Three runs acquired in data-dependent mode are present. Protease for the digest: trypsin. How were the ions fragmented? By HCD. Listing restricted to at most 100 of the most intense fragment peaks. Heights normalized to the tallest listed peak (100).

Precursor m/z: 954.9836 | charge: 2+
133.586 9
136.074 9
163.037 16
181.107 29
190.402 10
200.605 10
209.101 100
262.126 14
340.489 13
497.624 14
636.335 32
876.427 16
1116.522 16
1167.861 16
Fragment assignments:
636.335 y6
209.101 b2 +HA
262.126 b3-18
181.107 a2
Interpretation: HAAGFEFEVATISGLMTK - 60%